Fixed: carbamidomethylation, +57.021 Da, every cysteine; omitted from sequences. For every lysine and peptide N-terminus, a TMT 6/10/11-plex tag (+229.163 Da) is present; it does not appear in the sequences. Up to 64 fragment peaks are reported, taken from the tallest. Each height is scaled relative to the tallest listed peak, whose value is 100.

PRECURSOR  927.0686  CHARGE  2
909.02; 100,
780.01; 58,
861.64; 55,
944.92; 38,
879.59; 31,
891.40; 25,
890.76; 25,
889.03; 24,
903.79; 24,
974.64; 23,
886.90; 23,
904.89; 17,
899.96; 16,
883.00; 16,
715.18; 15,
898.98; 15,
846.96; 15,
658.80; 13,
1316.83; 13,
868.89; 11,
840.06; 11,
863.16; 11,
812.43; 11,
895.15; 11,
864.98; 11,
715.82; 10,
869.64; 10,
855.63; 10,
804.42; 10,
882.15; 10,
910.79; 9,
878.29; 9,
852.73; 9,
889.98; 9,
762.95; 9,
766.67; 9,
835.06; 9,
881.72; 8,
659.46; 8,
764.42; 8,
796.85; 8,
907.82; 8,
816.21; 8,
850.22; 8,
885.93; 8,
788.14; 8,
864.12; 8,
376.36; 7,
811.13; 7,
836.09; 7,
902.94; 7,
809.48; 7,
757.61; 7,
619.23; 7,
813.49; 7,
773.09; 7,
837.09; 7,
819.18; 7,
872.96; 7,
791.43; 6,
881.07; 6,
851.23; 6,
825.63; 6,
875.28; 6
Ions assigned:
* 376.36 = y1
* 619.23 = b3
* 764.42 = y5
* 766.67 = b4
* 861.64 = b5-H2O
* 879.59 = b5
* 974.64 = y7
Putative peptide: ELFFLPLGFALK - 90%
Molecular formula: C88[13C]8H147N15[15N]2O19
Monoisotopic mass: 1852.1268 Da
Mass error: -2.3 ppm
Matched intensity: 15%
Bond coverage: 5 of 11
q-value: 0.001
Species: Mus musculus
Observed mass: 1852.123 Da
Stretches of unproven order: E1-F3, P6-L7, G8-L11

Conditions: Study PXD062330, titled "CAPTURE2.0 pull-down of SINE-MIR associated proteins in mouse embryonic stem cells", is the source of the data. The sample derives from Mus musculus. Recorded for this sample: strain: embryonic stem cells; material: cells; extract: CAPTURE2.0 biotin pull-down (biotinylated dCas9 with MIR-targeting sgRNAs). The proteins had been digested by trypsin. Fragmentation: CID; instrument: Orbitrap Eclipse. Low-resolution MS/MS; allow 0.5 m/z on fragment masses.